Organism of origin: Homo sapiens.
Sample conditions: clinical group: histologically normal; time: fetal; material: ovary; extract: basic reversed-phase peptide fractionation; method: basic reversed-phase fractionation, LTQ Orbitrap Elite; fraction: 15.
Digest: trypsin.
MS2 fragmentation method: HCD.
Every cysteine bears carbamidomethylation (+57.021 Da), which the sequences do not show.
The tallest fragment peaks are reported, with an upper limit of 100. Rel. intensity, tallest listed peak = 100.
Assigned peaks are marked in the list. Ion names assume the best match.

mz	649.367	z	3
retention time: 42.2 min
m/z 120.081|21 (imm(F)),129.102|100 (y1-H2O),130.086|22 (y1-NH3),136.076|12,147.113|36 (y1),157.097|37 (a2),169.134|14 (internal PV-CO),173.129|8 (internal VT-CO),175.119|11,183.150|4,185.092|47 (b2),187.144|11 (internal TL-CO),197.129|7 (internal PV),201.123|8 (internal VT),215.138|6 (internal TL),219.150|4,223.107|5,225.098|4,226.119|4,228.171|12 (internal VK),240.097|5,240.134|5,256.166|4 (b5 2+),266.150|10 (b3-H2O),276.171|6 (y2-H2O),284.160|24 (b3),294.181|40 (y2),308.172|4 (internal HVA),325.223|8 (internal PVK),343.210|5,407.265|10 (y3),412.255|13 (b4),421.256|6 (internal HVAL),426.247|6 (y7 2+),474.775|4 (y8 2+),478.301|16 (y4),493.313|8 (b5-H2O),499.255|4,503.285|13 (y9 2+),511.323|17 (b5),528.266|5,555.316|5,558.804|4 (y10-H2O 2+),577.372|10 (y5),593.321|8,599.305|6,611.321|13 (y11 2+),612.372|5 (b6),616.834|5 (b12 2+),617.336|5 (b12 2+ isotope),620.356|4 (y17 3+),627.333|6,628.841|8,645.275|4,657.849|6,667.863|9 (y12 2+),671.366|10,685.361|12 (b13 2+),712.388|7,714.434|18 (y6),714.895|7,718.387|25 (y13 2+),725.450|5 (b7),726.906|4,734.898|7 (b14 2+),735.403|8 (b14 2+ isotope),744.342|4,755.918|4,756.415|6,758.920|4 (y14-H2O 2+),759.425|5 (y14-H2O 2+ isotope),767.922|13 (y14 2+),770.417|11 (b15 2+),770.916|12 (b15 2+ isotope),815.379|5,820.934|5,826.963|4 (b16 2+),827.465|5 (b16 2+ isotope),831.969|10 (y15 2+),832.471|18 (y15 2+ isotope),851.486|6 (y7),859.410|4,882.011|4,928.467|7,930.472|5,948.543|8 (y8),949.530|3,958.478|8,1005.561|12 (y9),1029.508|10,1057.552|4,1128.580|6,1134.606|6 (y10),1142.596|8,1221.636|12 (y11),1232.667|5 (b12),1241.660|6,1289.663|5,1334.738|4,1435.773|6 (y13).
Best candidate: SPVKVTLSEGPHHVALFK, 99%
Formula: C90H144N24O24
Monoisotopic mass: 1945.0785 Da
Share of listed intensity explained: 77%
Protein match: Dynamin-like GTPase OPA1, mitochondrial (OPA1, O60313)
Protein's organism: Homo sapiens
Observed mass: 1945.079 Da
Residues whose order the peaks leave open: none